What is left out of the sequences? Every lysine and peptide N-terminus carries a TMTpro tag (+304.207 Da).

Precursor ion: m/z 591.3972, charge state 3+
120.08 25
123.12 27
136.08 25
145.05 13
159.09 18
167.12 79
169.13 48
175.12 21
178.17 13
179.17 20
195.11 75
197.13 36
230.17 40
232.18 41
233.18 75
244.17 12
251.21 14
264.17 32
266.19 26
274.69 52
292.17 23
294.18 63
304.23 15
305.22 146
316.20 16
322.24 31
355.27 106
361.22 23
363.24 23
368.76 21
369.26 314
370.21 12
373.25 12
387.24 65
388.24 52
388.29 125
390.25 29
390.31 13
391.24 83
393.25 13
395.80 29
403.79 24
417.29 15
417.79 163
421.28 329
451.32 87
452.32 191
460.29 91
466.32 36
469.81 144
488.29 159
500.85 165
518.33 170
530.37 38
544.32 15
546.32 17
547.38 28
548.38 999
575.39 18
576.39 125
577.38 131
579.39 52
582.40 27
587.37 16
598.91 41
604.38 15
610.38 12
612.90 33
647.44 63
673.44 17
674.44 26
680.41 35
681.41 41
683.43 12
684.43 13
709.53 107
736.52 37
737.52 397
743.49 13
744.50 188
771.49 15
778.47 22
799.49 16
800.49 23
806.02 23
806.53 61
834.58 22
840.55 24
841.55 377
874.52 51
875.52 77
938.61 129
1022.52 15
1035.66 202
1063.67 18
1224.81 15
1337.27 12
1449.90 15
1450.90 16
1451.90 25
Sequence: KPPPPVPK (0.99)
Calculated mass: 1771.1542 Da; Mass error: +8.8 ppm; Intensity explained: 64%; Organism: Mus musculus; Precursor neutral mass: 1771.170 Da
Assigned peaks: 548.38 [y2] | 737.52 [b1] | 841.55 [y5] | 421.28 [y5(2+)] | 369.26 [b1(2+)] | 1035.66 [y7] | 744.50 [y4] | 518.33 [y7(2+)] | 417.79 [b2(2+)] | 488.29 [internal-PPPPV] | 305.22 [whole tag] | 469.81 [y6(2+)] | 938.61 [y6] | 709.53 [a1] | 451.32 [y1] | 391.24 [internal-PPPV] | 167.12 [internal-PP-28] | 195.11 [internal-PP] | 294.18 [internal-PPV] | 647.44 [y3] | 274.69 [y2(2+)] | 169.13 [internal-PV-28] | 530.37 [y2-18] | 197.13 [internal-PV] | 466.32 [b3(2+)] | 612.90 [b6(2+)] | 292.17 [internal-PPP] | 834.58 [b2] | 1224.81 [b6]

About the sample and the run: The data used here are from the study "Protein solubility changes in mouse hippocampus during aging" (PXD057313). Species sampled: Mus musculus. Sample conditions: run type: fraction series; material: hippocampus; fraction: 20. The peptides come from proteins digested with trypsin. Peptides were fragmented with HCD and the spectra were recorded on Orbitrap Exploris 480.